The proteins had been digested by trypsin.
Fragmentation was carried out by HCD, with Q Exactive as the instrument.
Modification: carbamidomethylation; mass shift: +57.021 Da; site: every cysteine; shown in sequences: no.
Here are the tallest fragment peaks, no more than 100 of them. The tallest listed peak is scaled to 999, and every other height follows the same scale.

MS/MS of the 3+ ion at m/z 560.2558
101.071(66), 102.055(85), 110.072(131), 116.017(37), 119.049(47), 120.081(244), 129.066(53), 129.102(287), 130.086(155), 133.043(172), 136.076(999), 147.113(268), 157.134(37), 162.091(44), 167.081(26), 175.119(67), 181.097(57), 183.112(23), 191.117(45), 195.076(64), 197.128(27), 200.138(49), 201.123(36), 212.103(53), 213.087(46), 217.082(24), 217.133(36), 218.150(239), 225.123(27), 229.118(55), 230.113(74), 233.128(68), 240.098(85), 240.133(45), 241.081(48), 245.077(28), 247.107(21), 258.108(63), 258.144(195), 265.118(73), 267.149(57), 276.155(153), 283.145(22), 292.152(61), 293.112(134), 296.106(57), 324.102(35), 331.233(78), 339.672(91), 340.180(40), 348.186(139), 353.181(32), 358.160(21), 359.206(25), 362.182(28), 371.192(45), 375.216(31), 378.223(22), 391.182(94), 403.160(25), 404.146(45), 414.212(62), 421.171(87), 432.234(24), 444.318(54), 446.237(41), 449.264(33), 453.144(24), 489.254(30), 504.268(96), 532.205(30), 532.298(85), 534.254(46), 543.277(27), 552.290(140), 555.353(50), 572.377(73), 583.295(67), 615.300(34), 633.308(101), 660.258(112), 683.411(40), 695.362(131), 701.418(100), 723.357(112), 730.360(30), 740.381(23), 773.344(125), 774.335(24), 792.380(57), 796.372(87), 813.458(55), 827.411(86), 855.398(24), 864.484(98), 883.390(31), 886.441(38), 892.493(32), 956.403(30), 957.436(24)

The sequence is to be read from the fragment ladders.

The neutral mass calculated from the precursor m/z 560.2558 and charge 3+ is 1677.746 Da.

y-ion ladder, read starting at the C-terminus, from H2O plus a proton (19.018):
y1 147.113: +128.095 = K
y2 276.155: +129.042 = E
y3 391.182: +115.027 = D
y4 504.268: +113.086 = L/I
y5 633.308: +129.040 = E
y6 796.372: +163.064 = Y
y7 956.403: +160.031 = C(+57.02)
Step from the last y ion to MH+: 722.35 = a gap that this step does not resolve

b series | from N-terminus | start H+ (1.007):
b? 375.216: +374.209 = a gap that this step does not resolve
b? 432.234: +57.018 = G
b? 723.357: +291.123 = possibly Q + Y (order not shown)
b? 883.390: +160.033 = C(+57.02)

Sequence with mass gaps: [374.209]G[291.123]CYELDEK. I and L are not distinguished.

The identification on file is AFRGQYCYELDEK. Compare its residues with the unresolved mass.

AFR accounts for the 374.209 gap (calc. 374.207).
QY accounts for the 291.123 gap (calc. 291.122).
Calculated mass 1677.746 Da; observed 1677.746 Da.

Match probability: 99%
Labelled peaks: [(101.071, "immonium Q"), (102.055, "immonium E"), (120.081, "immonium F"), (129.102, "y1-H2O"), (130.086, "y1-NH3"), (133.043, "immonium C(cam)"), (136.076, "immonium Y"), (147.113, "y1"), (191.117, "a2"), (258.144, "y2-H2O"), (276.155, "y2"), (353.181, "b6-H2O^2+"), (358.160, "ELD internal"), (362.182, "b6^2+"), (375.216, "b3"), (391.182, "y3"), (432.234, "b4"), (453.144, "CYE internal"), (489.254, "FRGQ internal"), (504.268, "y4"), (615.300, "y5-H2O"), (633.308, "y5"), (695.362, "a6"), (723.357, "b6"), (796.372, "y6"), (855.398, "a7"), (883.390, "b7"), (956.403, "y7")]